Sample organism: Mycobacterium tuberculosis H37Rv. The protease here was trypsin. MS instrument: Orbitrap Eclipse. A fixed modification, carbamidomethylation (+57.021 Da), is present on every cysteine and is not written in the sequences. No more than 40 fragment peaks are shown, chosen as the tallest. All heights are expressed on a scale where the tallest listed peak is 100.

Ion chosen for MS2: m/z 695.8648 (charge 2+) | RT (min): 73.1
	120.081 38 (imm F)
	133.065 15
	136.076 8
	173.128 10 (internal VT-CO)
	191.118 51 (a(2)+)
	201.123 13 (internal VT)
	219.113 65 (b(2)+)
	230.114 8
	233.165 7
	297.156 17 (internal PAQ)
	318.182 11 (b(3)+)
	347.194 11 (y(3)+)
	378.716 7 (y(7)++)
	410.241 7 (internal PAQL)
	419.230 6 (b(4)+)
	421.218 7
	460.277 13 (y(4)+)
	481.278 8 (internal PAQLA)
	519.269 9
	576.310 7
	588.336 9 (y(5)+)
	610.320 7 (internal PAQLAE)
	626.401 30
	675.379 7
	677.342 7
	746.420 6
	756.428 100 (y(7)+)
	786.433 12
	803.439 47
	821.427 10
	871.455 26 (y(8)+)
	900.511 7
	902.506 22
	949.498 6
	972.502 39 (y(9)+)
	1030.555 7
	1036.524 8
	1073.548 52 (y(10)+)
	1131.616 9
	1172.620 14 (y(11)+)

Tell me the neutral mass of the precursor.
1389.715 Da, calculated as (m/z − 1.00728) × 2.

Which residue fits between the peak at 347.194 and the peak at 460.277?
gap=113.083; residue=leucine or isoleucine (L/I); residue mass=113.084

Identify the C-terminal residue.
Lysine, K.

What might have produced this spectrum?
FAVTTDPAQLAEK
Confidence: 99%
Likely co-fragmented peptide: LFTQVGAVSVAGSR, charge 2, m/z 696.38; its peaks: y(6)+ 576.310, y(7)+ 675.379, y(8)+ 746.420, y(9)+ 803.439, y(10)+ 902.506, y(12)+ 1131.616